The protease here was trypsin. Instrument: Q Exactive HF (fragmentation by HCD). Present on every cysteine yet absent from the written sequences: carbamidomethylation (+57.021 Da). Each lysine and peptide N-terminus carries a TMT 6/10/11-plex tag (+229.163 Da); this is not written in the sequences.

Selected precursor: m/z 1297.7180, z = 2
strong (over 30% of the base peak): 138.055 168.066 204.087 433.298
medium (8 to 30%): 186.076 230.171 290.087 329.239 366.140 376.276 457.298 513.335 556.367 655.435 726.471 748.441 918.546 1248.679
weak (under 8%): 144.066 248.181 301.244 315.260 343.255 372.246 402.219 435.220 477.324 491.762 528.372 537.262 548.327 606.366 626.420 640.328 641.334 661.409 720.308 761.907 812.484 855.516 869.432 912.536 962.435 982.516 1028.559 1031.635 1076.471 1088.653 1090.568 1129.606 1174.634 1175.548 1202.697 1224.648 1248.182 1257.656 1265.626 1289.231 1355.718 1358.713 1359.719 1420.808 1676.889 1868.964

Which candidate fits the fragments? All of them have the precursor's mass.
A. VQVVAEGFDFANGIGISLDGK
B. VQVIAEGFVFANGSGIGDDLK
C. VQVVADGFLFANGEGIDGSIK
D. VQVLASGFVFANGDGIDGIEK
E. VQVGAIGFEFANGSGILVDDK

A fits best. b and y ions matched in the spectrum: 20 for A, 4 for B, 10 for C, 4 for D and 4 for E.

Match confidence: 0.99
Peak identities: 433.298 is y2, 230.171 is tag ion, 655.435 is b4, 556.367 is b3, 457.298 is b2, 376.276 is y1, 726.471 is b5, 918.546 is y7, 748.441 is y5, 329.239 is b1, 1174.634 is b9, 528.372 is a3, 1088.653 is y9, 548.327 is y3, 1420.808 is y12, 1202.697 is y10, 912.536 is b7, 301.244 is a1, 855.516 is b6, 1676.889 is b14, 661.409 is y4, 1031.635 is y8, 1868.964 is y16